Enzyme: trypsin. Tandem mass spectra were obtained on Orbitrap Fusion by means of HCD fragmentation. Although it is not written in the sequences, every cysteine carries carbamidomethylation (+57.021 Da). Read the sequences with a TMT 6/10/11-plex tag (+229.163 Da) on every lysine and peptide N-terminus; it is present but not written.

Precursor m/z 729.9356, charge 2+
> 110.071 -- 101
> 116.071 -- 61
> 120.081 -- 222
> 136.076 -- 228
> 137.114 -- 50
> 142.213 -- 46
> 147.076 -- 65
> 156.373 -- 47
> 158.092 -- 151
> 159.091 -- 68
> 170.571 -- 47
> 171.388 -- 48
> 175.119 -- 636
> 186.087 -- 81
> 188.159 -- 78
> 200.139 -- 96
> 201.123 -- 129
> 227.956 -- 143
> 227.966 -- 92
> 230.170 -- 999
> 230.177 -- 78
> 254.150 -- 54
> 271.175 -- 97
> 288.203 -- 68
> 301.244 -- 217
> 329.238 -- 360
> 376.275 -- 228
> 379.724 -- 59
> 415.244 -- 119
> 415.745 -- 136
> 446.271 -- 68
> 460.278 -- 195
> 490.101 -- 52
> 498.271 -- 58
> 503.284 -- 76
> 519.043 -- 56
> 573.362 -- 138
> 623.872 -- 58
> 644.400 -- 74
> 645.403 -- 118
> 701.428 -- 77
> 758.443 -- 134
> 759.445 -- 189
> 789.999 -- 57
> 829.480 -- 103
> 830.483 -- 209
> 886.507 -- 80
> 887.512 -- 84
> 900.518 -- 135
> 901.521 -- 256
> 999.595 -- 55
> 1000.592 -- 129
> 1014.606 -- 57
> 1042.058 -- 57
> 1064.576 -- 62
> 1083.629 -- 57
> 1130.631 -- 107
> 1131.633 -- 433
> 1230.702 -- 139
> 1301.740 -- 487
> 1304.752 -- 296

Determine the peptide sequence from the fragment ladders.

For precursor m/z 729.9356 and charge 2+: neutral mass 1457.857 Da.

y series, C-terminal residue first, counted from water plus a proton (19.018):
y1 175.119: +156.101 = R
y2 288.203: +113.084 = L/I
y4 446.271: +158.068 = a gap that could be A + S, or G + T
y ion 701.428: +255.157 = a gap that could be R + V
y ion 886.507: +185.079 = a gap that could be A + N, or G + Q
y ion 999.595: +113.088 = L/I
y ion 1130.631: +131.036 = M
Last y -> MH+ (whole peptide): 328.23 = V with the terminal +229.16

b ions read from the N-terminal end; the starting point is a proton (1.007):
b1 329.238: +328.231 = V with the terminal +229.16
b2 460.278: +131.040 = M
b3 573.362: +113.084 = L/I
b4 644.400: +71.038 = A
b5 758.443: +114.043 = N
b6 829.480: +71.037 = A
b7 900.518: +71.038 = A

Joining the ladders at b 900.518 and y 446.271: 113.08 = L/I

From these steps alone: VMLANAAL[gap 158.068]LR. Any L could be I.

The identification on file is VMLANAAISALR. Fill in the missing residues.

158.068 Da is SA, whose residues add up to 158.069.
Peptide mass: 1457.859 Da (calculated).

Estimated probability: 99%
Matched peaks: 175.119 is y_1, 288.203 is y_2, 446.271 is y_4, 701.428 is y_7, 886.507 is y_9, 999.595 is y_10, 1130.631 is y_11, 329.238 is b_1, 460.278 is b_2, 573.362 is b_3, 644.400 is b_4, 758.443 is b_5, 829.480 is b_6, 900.518 is b_7, 158.092 is y_1-NH3, 271.175 is y_2-NH3, 301.244 is a_1, 230.170 is cleaved tag, 887.512 is y_9 iso1